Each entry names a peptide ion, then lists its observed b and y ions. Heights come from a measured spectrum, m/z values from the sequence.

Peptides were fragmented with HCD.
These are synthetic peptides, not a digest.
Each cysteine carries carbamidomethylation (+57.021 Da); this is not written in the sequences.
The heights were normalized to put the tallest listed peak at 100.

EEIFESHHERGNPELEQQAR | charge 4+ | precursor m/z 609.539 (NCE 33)
<pre>
175.119 <28> (y1)
246.156 <23> (y2)
259.092 <27> (b2)
374.215 <42> (y3)
485.751 <13> (y8^2)
502.273 <91> (y4)
567.612 <21> (y14^3)
596.623 <12> (y15^3)
631.316 <100> (y5)
639.637 <22> (y16^3)
649.334 <13> (y11^2)
688.660 <62> (y17^3)
713.855 <21> (y12^2)
726.354 <26> (y18^3)
733.326 <20> (b12^2)
744.400 <62> (y6)
769.368 <15> (y19^3)
782.385 <71> (y13^2)
846.374 <30> (b14^2)
850.914 <33> (y14^2)
873.442 <8> (y7)
894.430 <27> (y15^2)
958.952 <16> (y16^2)
970.495 <14> (y8)
</pre>

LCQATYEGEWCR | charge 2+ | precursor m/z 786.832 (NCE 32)
<pre>
175.119 <18> (y1)
274.122 <70> (b2)
335.150 <13> (y2)
402.181 <27> (b3)
473.218 <7> (b4)
521.229 <32> (y3)
650.271 <9> (y4)
650.275 <9> (y10^2)
707.293 <79> (y5)
836.336 <57> (y6)
999.399 <77> (y7)
1100.447 <100> (y8)
1171.484 <94> (y9)
1299.542 <69> (y10)
1459.573 <6> (y11)
</pre>

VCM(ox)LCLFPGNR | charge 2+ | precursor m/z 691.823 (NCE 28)
<pre>
175.119 <15> (y1)
260.106 <25> (b2)
346.183 <6> (y3)
407.142 <15> (b3)
432.213 <3> (y7^2)
443.236 <100> (y4)
520.226 <7> (b4)
590.305 <42> (y5)
642.288 <15> (y10^2)
680.256 <4> (b5)
703.389 <26> (y6)
793.341 <6> (b6)
863.419 <48> (y7)
940.409 <5> (b7)
976.503 <33> (y8)
1123.539 <21> (y9)
</pre>

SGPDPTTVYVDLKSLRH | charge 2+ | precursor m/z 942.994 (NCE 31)
<pre>
145.061 <2> (b2)
156.077 <37> (y1)
242.114 <12> (b3)
312.178 <8> (y2)
357.140 <36> (b4)
425.262 <5> (y3)
454.193 <5> (b5)
512.294 <32> (y4)
555.241 <13> (b6)
565.819 <3> (y9^2)
640.389 <17> (y5)
656.289 <11> (b7)
665.878 <8> (y11^2)
716.401 <4> (y12^2)
753.473 <41> (y6)
755.357 <12> (b8)
764.928 <100> (y13^2)
822.441 <4> (y14^2)
865.460 <7> (b16^2)
868.500 <39> (y7)
870.968 <16> (y15^2)
899.478 <7> (y16^2)
918.420 <3> (b9)
967.568 <38> (y8)
1017.489 <3> (b10)
1130.632 <91> (y9)
1229.700 <33> (y10)
1330.748 <25> (y11)
1431.795 <11> (y12)
1528.848 <32> (y13)
1643.875 <4> (y14)
</pre>

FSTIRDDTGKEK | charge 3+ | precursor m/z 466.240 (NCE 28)
<pre>
147.113 <7> (y1)
235.108 <12> (b2)
276.155 <3> (y2)
281.663 <4> (y5^2)
303.174 <1> (b5^2)
461.272 <3> (y4)
474.741 <4> (y8^2)
531.283 <10> (y9^2)
562.320 <4> (y5)
581.807 <79> (y10^2)
625.323 <100> (y11^2)
677.346 <2> (y6)
720.367 <1> (b6)
792.373 <2> (y7)
835.394 <3> (b7)
</pre>

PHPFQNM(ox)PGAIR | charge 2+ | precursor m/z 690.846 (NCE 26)
<pre>
175.119 <1> (y1)
235.119 <100> (b2)
513.314 <4> (y5)
573.790 <48> (y10^2)
642.319 <15> (y11^2)
774.393 <4> (y7)
902.451 <3> (y8)
1049.520 <2> (y9)
1146.572 <98> (y10)
1206.572 <1> (b11)
</pre>

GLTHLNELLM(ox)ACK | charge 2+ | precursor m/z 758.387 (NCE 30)
<pre>
147.113 <55> (y1)
171.113 <11> (b2)
307.143 <78> (y2)
378.181 <43> (y3)
409.219 <63> (b4)
522.303 <56> (b5)
525.216 <50> (y4)
622.810 <100> (y10^2)
636.346 <11> (b6)
638.300 <28> (y5)
673.334 <78> (y11^2)
729.876 <10> (y12^2)
751.384 <24> (y6)
765.389 <35> (b7)
878.473 <51> (b8)
880.427 <14> (y7)
991.557 <56> (b9)
994.470 <100> (y8)
1107.554 <71> (y9)
1138.593 <32> (b10)
1244.613 <11> (y10)
1369.660 <10> (b12)
</pre>

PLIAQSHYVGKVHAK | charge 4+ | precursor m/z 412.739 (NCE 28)
<pre>
147.113 <6> (y1)
178.108 <5> (y3^2)
211.144 <28> (b2)
218.150 <8> (y2)
227.642 <6> (y4^2)
291.690 <1> (y5^2)
320.200 <2> (y6^2)
324.228 <5> (b3)
346.866 <4> (y9^3)
355.209 <12> (y3)
369.735 <4> (y7^2)
374.211 <6> (b7^2)
375.877 <2> (y10^3)
395.265 <4> (b4)
398.893 <1> (b11^3)
418.563 <1> (y11^3)
431.915 <1> (b12^3)
442.242 <14> (y12^3)
451.266 <8> (y8^2)
454.277 <7> (y4)
455.743 <5> (b8^2)
477.602 <2> (b13^3)
479.937 <24> (y13^3)
501.281 <2> (b14^3)
505.277 <1> (b9^2)
517.632 <7> (y14^3)
519.796 <11> (y9^2)
523.324 <2> (b5)
533.788 <2> (b10^2)
563.312 <24> (y10^2)
582.372 <1> (y5)
597.835 <2> (b11^2)
610.356 <2> (b6)
627.341 <19> (y11^2)
639.394 <12> (y6)
647.369 <1> (b12^2)
662.860 <100> (y12^2)
719.402 <12> (y13^2)
738.462 <7> (y7)
747.415 <2> (b7)
901.525 <4> (y8)
910.478 <1> (b8)
1038.584 <1> (y9)
1125.616 <1> (y10)
</pre>